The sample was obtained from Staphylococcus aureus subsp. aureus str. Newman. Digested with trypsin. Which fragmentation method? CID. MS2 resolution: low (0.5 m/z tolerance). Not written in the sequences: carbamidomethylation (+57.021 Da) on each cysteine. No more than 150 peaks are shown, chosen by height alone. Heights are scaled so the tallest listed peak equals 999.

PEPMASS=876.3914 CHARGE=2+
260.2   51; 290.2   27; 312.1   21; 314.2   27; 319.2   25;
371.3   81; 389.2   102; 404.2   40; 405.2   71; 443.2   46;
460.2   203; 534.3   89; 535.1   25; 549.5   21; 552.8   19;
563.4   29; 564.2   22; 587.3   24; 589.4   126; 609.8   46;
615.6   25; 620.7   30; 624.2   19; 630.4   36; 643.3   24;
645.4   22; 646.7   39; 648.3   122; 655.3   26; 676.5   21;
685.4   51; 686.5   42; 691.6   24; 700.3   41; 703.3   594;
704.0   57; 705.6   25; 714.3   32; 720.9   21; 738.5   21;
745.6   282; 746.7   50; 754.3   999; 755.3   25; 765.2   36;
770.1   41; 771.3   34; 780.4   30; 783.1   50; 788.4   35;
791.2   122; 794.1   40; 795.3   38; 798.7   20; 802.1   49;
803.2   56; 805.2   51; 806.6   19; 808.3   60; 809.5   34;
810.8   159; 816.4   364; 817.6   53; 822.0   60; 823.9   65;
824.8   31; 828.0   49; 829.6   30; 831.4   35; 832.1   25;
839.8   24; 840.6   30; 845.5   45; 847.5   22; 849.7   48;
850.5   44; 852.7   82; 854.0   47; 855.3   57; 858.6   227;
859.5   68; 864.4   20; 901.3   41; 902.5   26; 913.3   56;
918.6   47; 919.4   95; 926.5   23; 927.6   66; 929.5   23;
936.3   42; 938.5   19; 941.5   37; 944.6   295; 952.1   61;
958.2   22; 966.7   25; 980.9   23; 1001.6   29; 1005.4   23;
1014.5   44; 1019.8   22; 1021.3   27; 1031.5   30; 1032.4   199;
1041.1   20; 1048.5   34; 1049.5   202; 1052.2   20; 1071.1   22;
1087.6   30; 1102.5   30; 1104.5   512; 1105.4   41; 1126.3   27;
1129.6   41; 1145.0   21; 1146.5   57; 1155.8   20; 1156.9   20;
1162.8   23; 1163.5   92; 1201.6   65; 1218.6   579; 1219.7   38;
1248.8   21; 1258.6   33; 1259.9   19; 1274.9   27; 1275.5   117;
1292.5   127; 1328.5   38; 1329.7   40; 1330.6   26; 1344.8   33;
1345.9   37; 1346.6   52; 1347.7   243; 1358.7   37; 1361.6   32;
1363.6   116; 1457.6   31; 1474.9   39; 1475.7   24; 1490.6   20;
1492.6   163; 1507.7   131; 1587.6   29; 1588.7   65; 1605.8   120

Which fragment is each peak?
260.2 y2+, 389.2 y3+, 460.2 y4+, 589.4 y5+, 703.3 y6+, 816.4 y7+, 944.6 y8+, 1104.5 y9+, 1218.6 y10+, 1347.7 y11+, 1507.7 y12+, 754.3 y12++, 810.8 y13++, 405.2 b3+, 534.3 b4+, 648.3 b5+, 808.3 b6+, 936.3 b7+, 1049.5 b8+, 1163.5 b9+, 1292.5 b10+, 1363.6 b11+, 1492.6 b12+, 1605.8 b13+, 371.3 y3-H2O+, 685.4 y6-H2O+, 1201.6 y10-NH3+, 1329.7 y11-H2O+, 1490.6 y12-NH3+, 745.6 y12-H2O++, 791.2 b6-NH3+, 919.4 b7-NH3+, 1031.5 b8-H2O+, 1032.4 b8-NH3+, 1146.5 b9-NH3+, 1275.5 b10-NH3+, 1346.6 b11-NH3+, 1587.6 b13-H2O+, 1588.7 b13-NH3+, 780.4 a6+, 535.1 b4+ isotope, 817.6 y7+ isotope, 1105.4 y9+ isotope, 1219.7 y10+ isotope

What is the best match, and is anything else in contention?
MLCENCQLNEAELK
How sure: 99%

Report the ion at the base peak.
The peak at m/z 754.3 is the ion y12++, which here means the last 12 residues (CENCQLNEAELK), charge 2+.